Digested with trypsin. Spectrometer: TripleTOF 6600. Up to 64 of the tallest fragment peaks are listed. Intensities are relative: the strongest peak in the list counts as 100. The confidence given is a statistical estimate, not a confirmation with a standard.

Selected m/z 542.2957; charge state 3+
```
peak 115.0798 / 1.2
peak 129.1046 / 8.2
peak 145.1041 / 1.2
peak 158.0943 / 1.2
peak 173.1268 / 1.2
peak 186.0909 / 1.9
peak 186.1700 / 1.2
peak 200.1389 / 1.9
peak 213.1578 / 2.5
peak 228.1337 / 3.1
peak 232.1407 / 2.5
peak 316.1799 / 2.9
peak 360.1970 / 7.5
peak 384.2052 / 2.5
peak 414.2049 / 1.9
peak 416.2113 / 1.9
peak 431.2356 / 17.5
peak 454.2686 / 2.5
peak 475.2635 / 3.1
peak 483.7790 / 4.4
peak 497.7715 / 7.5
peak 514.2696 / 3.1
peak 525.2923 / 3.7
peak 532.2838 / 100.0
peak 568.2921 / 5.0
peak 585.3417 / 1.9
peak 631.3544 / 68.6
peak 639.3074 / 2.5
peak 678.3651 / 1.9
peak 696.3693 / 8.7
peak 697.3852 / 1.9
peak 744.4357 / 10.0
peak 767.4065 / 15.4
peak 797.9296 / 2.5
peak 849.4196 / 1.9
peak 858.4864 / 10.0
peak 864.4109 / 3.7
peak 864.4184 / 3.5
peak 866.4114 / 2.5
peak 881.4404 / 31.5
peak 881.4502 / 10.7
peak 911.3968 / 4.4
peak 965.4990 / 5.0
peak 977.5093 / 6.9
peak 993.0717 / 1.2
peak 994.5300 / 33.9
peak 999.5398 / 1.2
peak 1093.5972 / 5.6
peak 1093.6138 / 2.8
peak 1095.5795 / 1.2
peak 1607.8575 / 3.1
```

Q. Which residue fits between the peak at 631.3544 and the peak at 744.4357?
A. For a gap of 113.0813, the match is leucine or isoleucine (L/I), with residue mass 113.0841.

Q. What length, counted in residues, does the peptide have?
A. 15 amino acid residues.

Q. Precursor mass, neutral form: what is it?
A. The calculation (m/z − 1.00728) × 3 returns 1623.865 Da.

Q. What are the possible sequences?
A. KPLDNQANIVTAQGR - 0.99

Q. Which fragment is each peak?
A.
m/z 158.0943: y1-NH3
m/z 200.1389: int. NI-CO
m/z 213.1578: int. IV
m/z 228.1337: int. NI
m/z 232.1407: y2
m/z 316.1799: y6^2
m/z 360.1970: y3
m/z 384.2052: b7^2
m/z 414.2049: y4-NH3
m/z 431.2356: y4
m/z 454.2686: b4
m/z 497.7715: b9^2
m/z 514.2696: y5-H2O
m/z 532.2838: y5
m/z 631.3544: y6
m/z 639.3074: int. PLDNQA
m/z 678.3651: b6-H2O
m/z 696.3693: b6
m/z 697.3852: b13^2
m/z 744.4357: y7
m/z 767.4065: b7
m/z 858.4864: y8
m/z 864.4184: b8-NH3
m/z 881.4502: b8
m/z 977.5093: b9-NH3
m/z 994.5300: b9
m/z 1093.5972: b10

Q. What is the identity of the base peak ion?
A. The annotation at m/z 532.2838 is y5, which stands for the last 5 residues (TAQGR), charge 1+.

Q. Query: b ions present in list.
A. b4, b6, b7, b8, b9, b10 and b13.